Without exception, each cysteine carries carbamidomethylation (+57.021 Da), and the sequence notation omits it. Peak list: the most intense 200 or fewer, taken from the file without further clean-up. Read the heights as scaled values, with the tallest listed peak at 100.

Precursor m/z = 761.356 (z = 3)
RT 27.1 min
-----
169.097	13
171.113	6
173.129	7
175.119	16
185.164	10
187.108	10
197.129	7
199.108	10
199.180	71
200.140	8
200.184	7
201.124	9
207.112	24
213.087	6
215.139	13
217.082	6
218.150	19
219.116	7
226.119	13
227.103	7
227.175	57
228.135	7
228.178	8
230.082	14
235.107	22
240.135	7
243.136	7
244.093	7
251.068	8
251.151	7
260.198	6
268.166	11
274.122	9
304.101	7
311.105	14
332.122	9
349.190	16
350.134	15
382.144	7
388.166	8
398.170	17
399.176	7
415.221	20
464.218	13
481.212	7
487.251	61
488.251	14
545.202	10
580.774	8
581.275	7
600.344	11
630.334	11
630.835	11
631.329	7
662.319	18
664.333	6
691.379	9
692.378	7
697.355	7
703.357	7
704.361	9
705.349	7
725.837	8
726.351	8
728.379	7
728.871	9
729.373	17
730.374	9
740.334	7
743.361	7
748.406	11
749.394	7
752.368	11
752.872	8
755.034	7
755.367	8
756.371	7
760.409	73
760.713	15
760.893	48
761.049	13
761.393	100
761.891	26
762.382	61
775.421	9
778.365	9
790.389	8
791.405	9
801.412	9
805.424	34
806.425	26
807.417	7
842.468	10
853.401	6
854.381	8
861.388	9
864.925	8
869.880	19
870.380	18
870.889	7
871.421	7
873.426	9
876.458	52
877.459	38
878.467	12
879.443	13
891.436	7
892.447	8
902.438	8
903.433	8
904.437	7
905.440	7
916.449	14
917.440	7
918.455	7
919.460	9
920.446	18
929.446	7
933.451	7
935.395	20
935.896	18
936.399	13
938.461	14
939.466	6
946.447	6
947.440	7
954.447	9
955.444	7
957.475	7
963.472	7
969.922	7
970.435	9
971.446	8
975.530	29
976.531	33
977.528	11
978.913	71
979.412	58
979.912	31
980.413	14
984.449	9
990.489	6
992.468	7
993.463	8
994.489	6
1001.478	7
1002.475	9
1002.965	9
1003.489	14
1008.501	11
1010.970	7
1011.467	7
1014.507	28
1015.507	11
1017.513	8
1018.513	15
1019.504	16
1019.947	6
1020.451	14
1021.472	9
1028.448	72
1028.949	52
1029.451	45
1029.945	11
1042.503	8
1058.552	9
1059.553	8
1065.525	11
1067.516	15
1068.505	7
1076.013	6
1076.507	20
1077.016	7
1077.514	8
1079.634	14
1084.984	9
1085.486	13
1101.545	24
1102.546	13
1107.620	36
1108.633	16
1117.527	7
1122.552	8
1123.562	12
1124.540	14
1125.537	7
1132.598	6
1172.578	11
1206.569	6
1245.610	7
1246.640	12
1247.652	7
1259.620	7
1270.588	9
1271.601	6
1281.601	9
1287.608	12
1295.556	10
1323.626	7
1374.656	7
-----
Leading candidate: LLVSMCQGNRDETNTVDMAK (99%)
Theoretical neutral mass: 2281.0501 Da; Matched intensity: 26%; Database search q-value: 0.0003; Stretches of unproven order: C6-Q7, G8-T13, T15-V16, A19-K20
Fragment matches:
a2: 199.18
y2-H2O: 200.14
a2 M+1: 200.18
y2-NH3: 201.12
y2: 218.15
b2: 227.18
b2 M+1: 228.18
y3: 349.19
y4: 464.22
y6: 664.33
y13^2: 725.84
y7: 778.37
y15^2: 869.88
y15^2 M+1: 870.38
y15^2 M+2: 870.89
b8-H2O: 871.42
y16^2: 935.40
y16^2 M+1: 935.90
y16^2 M+2: 936.40
y17-H2O^2: 969.92
y17^2: 978.91
y17^2 M+1: 979.41
y17^2 M+2: 979.91
y17^2 M+3: 980.41
y18-NH3^2: 1019.95
y18-NH3^2 M+1: 1020.45
y18^2: 1028.45
y18^2 M+1: 1028.95
y18^2 M+2: 1029.45
y18^2 M+3: 1029.95
y19^2: 1084.98
y19^2 M+1: 1085.49
Likely also present: YAYM(ox)VAGGPQTFAK (2+), giving b2 235.11, b3 398.17, b4 545.20, y6 691.38, y8 805.42, y9 876.46, y10 975.53

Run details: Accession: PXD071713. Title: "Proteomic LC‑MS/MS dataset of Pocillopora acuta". The material is from Pocillopora acuta. The peptides result from digestion with trypsin. The mass spectrometer used was Q Exactive HF, with HCD as the fragmentation method.